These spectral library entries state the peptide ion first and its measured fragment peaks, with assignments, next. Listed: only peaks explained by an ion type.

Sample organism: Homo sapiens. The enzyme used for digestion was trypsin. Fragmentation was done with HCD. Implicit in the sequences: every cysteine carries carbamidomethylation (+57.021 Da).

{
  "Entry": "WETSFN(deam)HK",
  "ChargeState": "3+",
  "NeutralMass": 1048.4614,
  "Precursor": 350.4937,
  "peaks": [[120.081, 100, "immonium F"], [159.091, 72, "immonium W"], [284.171, 47, "y2"], [110.071, 40, "immonium H"], [399.198, 26, "y3"], [633.298, 22, "y5"], [546.266, 20, "y4"], [266.161, 19, "y2-H2O"], [147.112, 14, "y1"], [423.192, 13, "y7-H2O^2"], [381.187, 12, "y3-H2O"], [130.086, 12, "y1-NH3"], [129.102, 12, "y1-H2O"], [317.152, 9, "y5^2"], [142.589, 9, "y2^2"], [102.055, 9, "immonium E"], [344.818, 8, "precursor-NH3^3"], [528.256, 8, "y4-H2O"], [615.288, 7, "y5-H2O"], [487.190, 7, "SFN(deam)H internal"], [400.162, 7, "FN(deam)H internal"], [273.637, 6, "y4^2"], [734.344, 5, "y6"], [367.677, 4, "y6^2"], [316.129, 3, "b2"], [308.147, 3, "y5-H2O^2"], [288.134, 3, "a2"], [358.671, 2, "y6-H2O^2"], [382.170, 2, "y3-NH3"]]
}
Probability: 99%

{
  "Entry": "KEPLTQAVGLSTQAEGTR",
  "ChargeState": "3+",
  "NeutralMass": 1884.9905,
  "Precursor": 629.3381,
  "peaks": [[849.406, 100, "y8"], [533.268, 76, "y5"], [768.430, 65, "b7"], [1019.514, 60, "y10"], [924.511, 51, "b9"], [661.325, 47, "y6"], [175.119, 40, "y1"], [762.379, 39, "y7"], [333.188, 22, "y3"], [240.135, 20, "b2-H2O"], [462.231, 16, "y4"], [384.716, 16, "b7^2"], [511.288, 13, "PLTQA internal"], [440.249, 11, "PLTQ internal"]]
}
Probability: 99%